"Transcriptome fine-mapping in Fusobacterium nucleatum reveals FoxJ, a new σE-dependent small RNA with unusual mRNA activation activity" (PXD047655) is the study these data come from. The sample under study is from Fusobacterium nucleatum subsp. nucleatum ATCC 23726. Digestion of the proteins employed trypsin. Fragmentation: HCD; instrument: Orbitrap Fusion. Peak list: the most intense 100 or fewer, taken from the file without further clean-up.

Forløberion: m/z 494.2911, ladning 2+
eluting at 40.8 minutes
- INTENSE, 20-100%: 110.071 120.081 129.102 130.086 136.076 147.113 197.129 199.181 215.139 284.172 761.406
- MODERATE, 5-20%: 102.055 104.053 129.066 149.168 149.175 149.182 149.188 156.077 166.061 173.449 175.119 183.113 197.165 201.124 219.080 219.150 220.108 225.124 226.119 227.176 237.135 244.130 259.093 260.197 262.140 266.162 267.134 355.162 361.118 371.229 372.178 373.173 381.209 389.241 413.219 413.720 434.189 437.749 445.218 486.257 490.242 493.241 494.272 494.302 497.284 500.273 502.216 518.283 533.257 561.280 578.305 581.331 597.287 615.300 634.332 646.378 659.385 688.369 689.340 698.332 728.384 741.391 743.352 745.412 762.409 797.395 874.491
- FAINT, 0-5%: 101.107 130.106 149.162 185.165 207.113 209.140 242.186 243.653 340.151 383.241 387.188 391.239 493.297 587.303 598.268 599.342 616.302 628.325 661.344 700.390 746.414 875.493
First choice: LLDKEEIK
Confidence: 0.99
Modifications: none | Calculated mass: 986.5648 Da | Intensity explained: 45% | Backbone bonds with an ion: 7 of 7 | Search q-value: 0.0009 | From protein: 3-deoxy-manno-octulosonate cytidylyltransferase (kdsB, D5RDS8) | Location: 129-136 | Taxon: Fusobacterium nucleatum | Observed mass: 986.568 Da
Annotated peaks:
* 101.107 = Imm-K
* 102.055 = Imm-E
* 129.102 = y1-H2O
* 130.086 = y1-NH3
* 130.106 = y1-H2O 13C
* 147.113 = y1
* 199.181 = a2
* 227.176 = b2
* 242.186 = y2-H2O
* 260.197 = y2
* 355.162 = internal DKE-H2O
* 371.229 = y3-H2O
* 372.178 = internal EEI
* 373.173 = internal DKE
* 381.209 = y6^2
* 387.188 = internal KEE
* 389.241 = y3
* 437.749 = y7^2
* 486.257 = internal LDKE
* 500.273 = y4-H2O
* 502.216 = internal DKEE
* 518.283 = y4
* 581.331 = b5-H2O
* 599.342 = b5
* 646.378 = y5
* 700.390 = a6
* 728.384 = b6
* 761.406 = y6
* 762.409 = y6 13C
* 874.491 = y7
* 875.493 = y7 13C